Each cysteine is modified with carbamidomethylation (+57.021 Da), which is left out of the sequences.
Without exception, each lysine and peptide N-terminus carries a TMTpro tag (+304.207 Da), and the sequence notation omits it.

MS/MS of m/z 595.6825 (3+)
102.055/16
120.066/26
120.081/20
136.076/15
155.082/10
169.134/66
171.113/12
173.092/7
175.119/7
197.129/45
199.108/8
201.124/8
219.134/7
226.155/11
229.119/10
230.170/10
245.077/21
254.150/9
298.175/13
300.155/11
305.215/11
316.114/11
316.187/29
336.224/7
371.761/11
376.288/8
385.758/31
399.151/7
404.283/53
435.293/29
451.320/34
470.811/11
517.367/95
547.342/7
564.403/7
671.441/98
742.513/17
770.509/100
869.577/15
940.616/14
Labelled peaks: 120.066 -> y1; 219.134 -> y2; 316.187 -> y3; 404.283 -> b1; 517.367 -> b2; 671.441 -> b4; 770.509 -> b5; 869.577 -> b6; 940.616 -> b7; 102.055 -> y1-H2O; 201.124 -> y2-H2O; 298.175 -> y3-H2O; 376.288 -> a1; 742.513 -> a5; 155.082 -> internal PG; 169.134 -> internal PV-CO; 171.113 -> internal VA; 173.092 -> internal AT; 197.129 -> internal PV; 199.108 -> internal TP; 229.119 -> internal LD; 245.077 -> internal DE; 254.150 -> internal PGV; 300.155 -> internal ALD; 316.114 -> internal DEA; 305.215 -> intact tag
Plausible peptides:
1. VLPGVVALDEATPVT (prob. 0.99)
Modified residues: only the fixed ones; Precursor mass error: +0.0 ppm; Share of listed intensity explained: 78%; Bond coverage: 9 of 14; Precursor neutral mass: 1784.026 Da; Peptide ends: one end was not made by the enzyme

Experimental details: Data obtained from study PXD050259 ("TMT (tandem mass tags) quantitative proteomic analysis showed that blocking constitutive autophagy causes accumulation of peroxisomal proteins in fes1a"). Organism: Arabidopsis thaliana. Recorded for this sample: material: seedlings; medium: MS solid medium. Protease used: trypsin. Fragment spectra were generated by HCD and measured on Q Exactive HF.